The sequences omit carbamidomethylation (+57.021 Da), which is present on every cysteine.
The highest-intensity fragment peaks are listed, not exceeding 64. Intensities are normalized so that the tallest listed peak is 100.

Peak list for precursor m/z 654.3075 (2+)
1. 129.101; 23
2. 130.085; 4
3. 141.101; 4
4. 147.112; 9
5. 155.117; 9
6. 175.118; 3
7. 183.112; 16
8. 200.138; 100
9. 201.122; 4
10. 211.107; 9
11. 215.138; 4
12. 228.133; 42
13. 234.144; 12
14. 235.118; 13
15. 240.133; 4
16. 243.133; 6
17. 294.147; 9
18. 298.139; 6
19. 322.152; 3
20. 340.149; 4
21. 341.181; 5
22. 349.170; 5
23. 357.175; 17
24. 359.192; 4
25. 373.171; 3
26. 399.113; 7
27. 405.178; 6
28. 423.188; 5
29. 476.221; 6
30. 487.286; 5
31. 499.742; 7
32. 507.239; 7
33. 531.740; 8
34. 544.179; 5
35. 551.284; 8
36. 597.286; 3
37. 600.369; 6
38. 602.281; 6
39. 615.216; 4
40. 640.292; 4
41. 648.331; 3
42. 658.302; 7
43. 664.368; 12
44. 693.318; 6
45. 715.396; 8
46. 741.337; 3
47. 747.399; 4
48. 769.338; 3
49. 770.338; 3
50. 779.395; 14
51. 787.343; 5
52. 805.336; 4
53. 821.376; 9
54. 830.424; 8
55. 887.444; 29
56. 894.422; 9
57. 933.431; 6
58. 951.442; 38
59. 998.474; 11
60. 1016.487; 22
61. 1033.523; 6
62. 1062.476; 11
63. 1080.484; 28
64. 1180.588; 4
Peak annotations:
147.112  y1 +K
294.147  y2 +M[+15.9949]
423.188  y3 +E
551.284  y4 +K
664.368  y5 +L
779.395  y6 +D
894.422  y7 +N[+0.9840]
951.442  y8 +G
476.221  y8++
1080.484  y9 +E
597.286  y10++ +L
228.133  b2 +NL
357.175  b3 +E
129.101  y1-H2O
130.085  y1-NH3
359.192  y3-CH4SO
405.178  y3-H2O
487.286  y4-CH4SO
600.369  y5-CH4SO
715.396  y6-CH4SO
830.424  y7-CH4SO
887.444  y8-CH4SO
933.431  y8-H2O
1016.487  y9-CH4SO
1062.476  y9-H2O
531.740  y9-H2O++
211.107  b2-NH3
340.149  b3-NH3
200.138  a2
215.138  internal-LE-CO
243.133  internal-LE
Peptide matches:
1. NLEGN[+0.9840]DLKEM[+15.9949]K	very high
Chemical formula: C53H90N14O22S | Monoisotopic mass: 1306.6075 Da | Backbone bonds with an ion: 10 of 10 | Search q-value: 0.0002 | From protein: Peptidase subfamily M16B-like protein (Fjoh_1543, A5FJP3)

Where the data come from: Source organism: Flavobacterium johnsoniae UW101. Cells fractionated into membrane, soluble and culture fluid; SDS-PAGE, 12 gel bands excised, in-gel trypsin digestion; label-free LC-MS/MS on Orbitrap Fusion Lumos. Sample conditions: strain: UW101; material: soluble fraction; extract: SDS-PAGE gel bands, trypsin digest. Cleavage enzyme: trypsin. For these measurements the instrument was Orbitrap Fusion Lumos.